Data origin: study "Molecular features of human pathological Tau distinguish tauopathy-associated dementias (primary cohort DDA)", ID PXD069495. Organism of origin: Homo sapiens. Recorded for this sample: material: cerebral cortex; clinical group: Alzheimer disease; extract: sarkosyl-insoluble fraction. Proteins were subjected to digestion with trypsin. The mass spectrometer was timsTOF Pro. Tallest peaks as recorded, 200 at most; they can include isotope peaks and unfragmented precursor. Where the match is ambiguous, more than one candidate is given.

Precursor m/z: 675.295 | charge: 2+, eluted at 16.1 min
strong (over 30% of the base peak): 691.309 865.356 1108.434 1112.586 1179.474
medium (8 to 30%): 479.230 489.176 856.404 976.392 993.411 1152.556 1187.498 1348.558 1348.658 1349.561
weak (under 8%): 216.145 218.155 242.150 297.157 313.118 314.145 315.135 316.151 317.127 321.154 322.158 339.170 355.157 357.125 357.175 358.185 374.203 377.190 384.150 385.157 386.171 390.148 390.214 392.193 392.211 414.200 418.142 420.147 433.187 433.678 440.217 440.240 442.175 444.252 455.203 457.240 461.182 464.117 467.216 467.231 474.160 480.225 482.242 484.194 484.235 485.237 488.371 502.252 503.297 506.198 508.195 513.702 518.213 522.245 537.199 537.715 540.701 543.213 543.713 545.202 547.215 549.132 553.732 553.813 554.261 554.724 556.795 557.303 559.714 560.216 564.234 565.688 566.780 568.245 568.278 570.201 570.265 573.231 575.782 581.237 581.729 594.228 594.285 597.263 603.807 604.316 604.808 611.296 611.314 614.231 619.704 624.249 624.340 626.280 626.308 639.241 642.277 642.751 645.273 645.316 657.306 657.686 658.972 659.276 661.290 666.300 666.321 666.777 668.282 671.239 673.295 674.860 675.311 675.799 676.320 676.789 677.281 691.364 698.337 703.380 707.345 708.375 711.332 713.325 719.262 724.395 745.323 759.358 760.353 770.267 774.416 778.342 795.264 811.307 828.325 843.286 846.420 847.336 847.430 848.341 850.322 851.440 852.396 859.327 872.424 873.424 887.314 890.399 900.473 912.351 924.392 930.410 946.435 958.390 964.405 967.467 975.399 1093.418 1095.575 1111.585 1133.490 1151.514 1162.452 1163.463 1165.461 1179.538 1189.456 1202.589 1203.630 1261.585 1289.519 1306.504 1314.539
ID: AVADQC[Propionamide]PDSAC[Propionamide]K
Posterior probability: 99%
Modifications: propionamide on C6 and propionamide on C11
Monoisotopic mass: 1348.5751 Da
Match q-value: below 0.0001
From protein: Catenin alpha-2 (CTNNA2, P26232)
Location: 761-772
Measured neutral mass: 1348.575 Da
Residues the ladder does not order: A1-V2, P7-D8, C11-K12
Peak labels: 691.309 [y6] | 865.356 [y7] | 1179.474 [y10] | 1108.434 [y9] | 976.392 [y8-NH3] | 993.411 [y8] | 479.230 [y4] | 489.176 [internal-ADQC[Propionamide]] | 659.276 [b6] | 545.202 [internal-PDSAC[Propionamide]] | 357.175 [b4] | 392.193 [y3] | 581.729 [y10-NH3^2] | 554.724 [y9^2] | 321.154 [y2] | 673.295 [y6-H2O] | 414.200 [internal-VADQ] | 847.336 [y7-H2O] | 666.300 [prec-H2O^2] | 848.341 [y7-H2O 13C] | 467.216 [b5-H2O] | 433.187 [y7^2] | 666.777 [prec-NH3^2] | 958.390 [b9] | 581.237 [y10-H2O^2] | 242.150 [b3] | 1162.452 [y10-NH3] | 322.158 [y2 13C] | 975.399 [y8-H2O] | 339.170 [b4-H2O]